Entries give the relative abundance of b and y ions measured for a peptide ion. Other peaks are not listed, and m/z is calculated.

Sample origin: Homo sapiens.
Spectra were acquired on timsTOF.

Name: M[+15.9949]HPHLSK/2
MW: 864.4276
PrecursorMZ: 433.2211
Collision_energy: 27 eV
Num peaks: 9
285.102 60 b2
347.229 42 y3
382.154 40 b3
484.288 48 y4
519.213 75 b4
581.341 100 y5
632.297 50 b5
718.399 16 y6
719.329 31 b6

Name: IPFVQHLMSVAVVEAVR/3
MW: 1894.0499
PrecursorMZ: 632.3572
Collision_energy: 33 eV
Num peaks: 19
474.267 60 y4
527.281 56 b9(2+)
573.336 48 y5
576.815 87 b10(2+)
585.340 52 b5
612.334 53 b11(2+)
655.866 64 y12(2+)
672.404 59 y6
722.398 100 b6
743.441 38 y7
835.482 45 b7
842.509 20 y8
842.964 53 y15(2+)
891.490 31 y16(2+)
929.541 65 y9
966.523 59 b8
1053.555 26 b9
1060.582 35 y10
1173.666 35 y11

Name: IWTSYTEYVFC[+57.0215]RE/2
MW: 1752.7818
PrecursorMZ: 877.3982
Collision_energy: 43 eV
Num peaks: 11
300.171 53 b2
464.192 71 y3
488.250 75 b4
611.261 100 y4
651.314 64 b5
710.329 39 y5
873.392 60 y6
1002.435 34 y7
1103.483 17 y8
1266.546 47 y9
1454.626 54 y11

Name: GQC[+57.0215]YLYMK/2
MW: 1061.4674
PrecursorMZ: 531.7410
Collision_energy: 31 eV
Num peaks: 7
278.153 65 y2
346.118 42 b3
441.217 73 y3
554.301 100 y4
717.364 30 y5
877.395 94 y6
1005.453 33 y7

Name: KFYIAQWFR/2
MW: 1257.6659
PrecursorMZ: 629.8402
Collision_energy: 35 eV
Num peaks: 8
439.234 45 b3
508.267 76 y3
552.318 100 b4
636.325 29 y4
707.362 34 y5
820.446 57 y6
983.510 78 y7
1130.578 12 y8

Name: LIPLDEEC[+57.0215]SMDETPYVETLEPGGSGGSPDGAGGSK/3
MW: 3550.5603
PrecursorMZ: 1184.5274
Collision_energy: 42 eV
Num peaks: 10
437.312 43 b4
594.268 100 y15(2+)
658.789 43 y16(2+)
688.326 34 y8
765.855 30 y18(2+)
879.911 5 y20(2+)
1033.454 34 y13
1187.529 20 y15
1188.527 26 b10
1316.571 39 y16

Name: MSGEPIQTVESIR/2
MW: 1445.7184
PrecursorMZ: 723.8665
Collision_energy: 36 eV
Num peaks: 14
219.080 84 b2
276.101 53 b3
375.235 56 y3
405.144 79 b4
502.197 63 b5
504.278 54 y4
603.346 40 y5
615.281 53 b6
704.394 36 y6
743.339 66 b7
832.452 100 y7
945.536 52 y8
1042.589 55 y9
1228.653 54 y11

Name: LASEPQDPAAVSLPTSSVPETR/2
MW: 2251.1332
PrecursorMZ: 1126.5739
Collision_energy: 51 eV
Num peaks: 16
401.203 31 b4
502.262 39 y4
601.330 58 y5
626.314 46 b6
741.341 42 b7
775.394 59 y7
838.394 50 b8
909.431 60 b9
973.495 100 y9
980.468 48 b10
1079.537 63 b11
1173.611 37 y11
1279.653 69 b13
1343.717 21 y13
1376.706 7 b14
1511.806 7 y15

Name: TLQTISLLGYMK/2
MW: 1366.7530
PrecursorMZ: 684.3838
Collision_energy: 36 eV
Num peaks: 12
278.153 66 y2
343.198 78 b3
441.217 52 y3
444.245 40 b4
498.238 100 y4
557.329 68 b5
611.322 55 y5
724.406 95 y6
811.438 63 y7
924.522 68 y8
1025.570 71 y9
1153.629 69 y10

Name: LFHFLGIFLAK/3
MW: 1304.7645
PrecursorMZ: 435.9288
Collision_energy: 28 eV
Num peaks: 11
218.150 48 y2
261.160 42 b2
331.234 17 y3
398.219 56 b3
478.302 78 y4
545.287 59 b4
591.386 58 y5
648.408 42 y6
715.393 100 b6
761.492 47 y7
908.560 35 y8

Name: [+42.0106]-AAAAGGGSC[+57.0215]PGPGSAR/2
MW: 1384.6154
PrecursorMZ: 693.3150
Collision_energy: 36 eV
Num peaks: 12
327.166 100 b4
384.188 88 b5
441.209 69 b6
487.262 64 y5
544.284 81 y6
585.263 66 b8
641.337 92 y7
801.367 25 y8
888.399 52 y9
945.421 41 y10
1002.442 66 y11
1059.464 60 y12

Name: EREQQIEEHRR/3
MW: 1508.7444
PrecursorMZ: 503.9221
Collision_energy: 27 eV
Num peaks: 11
415.194 66 b3
420.228 65 y6(2+)
548.286 46 y8(2+)
597.322 45 y4
612.808 80 y9(2+)
668.324 68 b10(2+)
671.311 63 b5
726.364 46 y5
784.395 100 b6
1042.480 58 b8
1179.539 20 b9

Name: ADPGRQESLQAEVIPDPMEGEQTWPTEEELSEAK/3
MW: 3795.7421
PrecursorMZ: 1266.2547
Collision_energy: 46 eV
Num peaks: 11
284.124 23 b3
641.805 47 b12(2+)
691.339 56 b13(2+)
1032.489 44 b19(2+)
1132.537 45 y10
1152.005 100 y20(2+)
1189.550 31 b22(2+)
1208.547 46 y21(2+)
1240.074 33 b23(2+)
1322.602 34 y23(2+)
1333.114 29 b24(2+)

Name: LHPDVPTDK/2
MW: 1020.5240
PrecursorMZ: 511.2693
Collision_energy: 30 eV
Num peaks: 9
251.150 100 b2
262.140 57 y2
363.187 44 y3
460.240 55 y4
559.309 36 y5
562.298 19 b5
674.336 41 y6
760.399 14 b7
771.388 98 y7